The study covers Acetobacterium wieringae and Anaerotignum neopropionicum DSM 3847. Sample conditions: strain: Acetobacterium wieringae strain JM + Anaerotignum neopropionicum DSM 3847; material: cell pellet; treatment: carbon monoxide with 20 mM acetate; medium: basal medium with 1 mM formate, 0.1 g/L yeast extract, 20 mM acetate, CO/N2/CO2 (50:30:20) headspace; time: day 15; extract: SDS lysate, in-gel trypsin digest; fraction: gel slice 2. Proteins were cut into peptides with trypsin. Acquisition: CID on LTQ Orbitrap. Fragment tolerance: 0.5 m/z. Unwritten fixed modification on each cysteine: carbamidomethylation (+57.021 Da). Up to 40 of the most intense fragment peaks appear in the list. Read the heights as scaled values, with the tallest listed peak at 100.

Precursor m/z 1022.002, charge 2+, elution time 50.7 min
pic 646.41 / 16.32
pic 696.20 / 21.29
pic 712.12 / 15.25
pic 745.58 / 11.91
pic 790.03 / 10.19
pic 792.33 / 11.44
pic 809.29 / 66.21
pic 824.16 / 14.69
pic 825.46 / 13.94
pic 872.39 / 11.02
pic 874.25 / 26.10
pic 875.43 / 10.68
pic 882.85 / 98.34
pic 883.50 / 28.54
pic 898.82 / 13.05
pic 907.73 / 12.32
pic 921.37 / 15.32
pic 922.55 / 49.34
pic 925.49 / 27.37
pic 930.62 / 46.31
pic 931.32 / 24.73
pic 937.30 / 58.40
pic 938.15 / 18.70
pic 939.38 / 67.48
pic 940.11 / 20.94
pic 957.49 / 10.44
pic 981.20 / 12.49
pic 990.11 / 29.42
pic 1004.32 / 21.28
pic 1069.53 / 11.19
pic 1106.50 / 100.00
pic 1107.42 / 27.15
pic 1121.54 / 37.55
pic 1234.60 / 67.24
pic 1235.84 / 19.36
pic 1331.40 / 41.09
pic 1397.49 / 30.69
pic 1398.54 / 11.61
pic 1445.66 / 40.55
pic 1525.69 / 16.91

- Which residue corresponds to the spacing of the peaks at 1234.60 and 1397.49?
  The two peaks differ by 162.89; this matches tyrosine (Y), residue mass 163.06.

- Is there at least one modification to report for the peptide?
  Yes, this peptide carries oxidation on M4.

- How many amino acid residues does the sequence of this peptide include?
  Its length is 18 residues.

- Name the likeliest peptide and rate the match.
  IADM(ox)AQYKPSPLNGFDLF
Assignment confidence: near certain, 99%

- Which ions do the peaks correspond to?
  1106.50: y10
882.85: b16^2+
939.38: b17^2+
1234.60: y11
809.29: b7
937.30: b8
922.55: y8
1331.40: b12
1445.66: b13
1121.54: b10
1397.49: y12
1107.42: y10 M+1
938.15: b8 M+1
1525.69: y13
646.41: b6
712.12: y6
825.46: y7
1398.54: y12 M+1
792.33: b7-NH3
872.39: y15^2+
790.03: y14-H2O^2+

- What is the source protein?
  R-phenyllactate dehydratase subunit alpha (fldB, A0A136WE19, Anaerotignum neopropionicum), residues 213 to 230.

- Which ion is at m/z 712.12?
  You are looking at y6 at m/z 712.12, which corresponds to the last 6 residues (NGFDLF), charge 1+.

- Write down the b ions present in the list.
  b6, b7, b8, b10, b12, b13, b16 and b17.